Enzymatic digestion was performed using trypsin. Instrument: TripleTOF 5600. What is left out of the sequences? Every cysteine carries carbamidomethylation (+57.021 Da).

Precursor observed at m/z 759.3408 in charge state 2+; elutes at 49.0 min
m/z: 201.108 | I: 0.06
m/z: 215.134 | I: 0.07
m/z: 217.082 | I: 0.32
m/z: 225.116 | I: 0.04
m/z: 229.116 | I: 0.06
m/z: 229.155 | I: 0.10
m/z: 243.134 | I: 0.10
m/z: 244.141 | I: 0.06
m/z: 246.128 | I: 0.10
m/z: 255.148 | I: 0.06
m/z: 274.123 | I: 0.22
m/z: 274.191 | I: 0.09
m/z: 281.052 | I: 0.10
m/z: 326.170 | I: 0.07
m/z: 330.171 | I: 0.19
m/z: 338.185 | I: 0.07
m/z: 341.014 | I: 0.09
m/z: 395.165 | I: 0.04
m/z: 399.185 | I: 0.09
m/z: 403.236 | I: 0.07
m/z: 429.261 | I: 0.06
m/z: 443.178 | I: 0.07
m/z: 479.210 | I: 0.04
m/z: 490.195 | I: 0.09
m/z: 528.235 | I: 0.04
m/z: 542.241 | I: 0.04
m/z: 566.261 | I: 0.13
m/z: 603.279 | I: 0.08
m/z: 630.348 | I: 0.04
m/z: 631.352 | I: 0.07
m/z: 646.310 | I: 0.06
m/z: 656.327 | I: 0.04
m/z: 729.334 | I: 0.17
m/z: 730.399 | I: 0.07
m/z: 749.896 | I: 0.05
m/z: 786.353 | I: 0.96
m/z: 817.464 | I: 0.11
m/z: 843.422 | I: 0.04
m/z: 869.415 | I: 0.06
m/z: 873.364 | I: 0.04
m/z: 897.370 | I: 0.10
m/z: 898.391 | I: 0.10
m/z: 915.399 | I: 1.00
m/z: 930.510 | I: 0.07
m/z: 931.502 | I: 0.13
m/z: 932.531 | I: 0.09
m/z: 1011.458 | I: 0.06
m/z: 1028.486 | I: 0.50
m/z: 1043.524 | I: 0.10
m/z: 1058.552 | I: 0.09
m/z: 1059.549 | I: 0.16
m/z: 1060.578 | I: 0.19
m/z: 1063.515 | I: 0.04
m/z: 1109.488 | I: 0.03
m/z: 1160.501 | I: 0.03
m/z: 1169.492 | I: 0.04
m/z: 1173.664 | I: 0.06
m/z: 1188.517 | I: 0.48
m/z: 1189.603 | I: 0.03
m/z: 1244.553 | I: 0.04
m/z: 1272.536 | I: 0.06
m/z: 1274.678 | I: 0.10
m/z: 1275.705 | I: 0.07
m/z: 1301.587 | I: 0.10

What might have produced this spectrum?
1) SELCLEGYNNYR (prob. 99%)

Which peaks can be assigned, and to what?
  338.185 y2
  566.261 y4
  729.334 y5
  786.353 y6
  915.399 y7
  1028.486 y8
  1188.517 y9
  1301.587 y10
  217.082 b2
  330.171 b3
  490.195 b4
  603.279 b5
  897.370 y7-H2O
  1011.458 y8-NH3
  243.134 internal EL
  246.128 internal LC-CO
  274.123 internal LC

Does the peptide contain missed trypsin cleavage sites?
No missed cleavages.

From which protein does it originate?
Myosin-9 (LOC110486511, A0A8C7RA30), residues 298 to 309 (other genes whose proteins hold it: 3).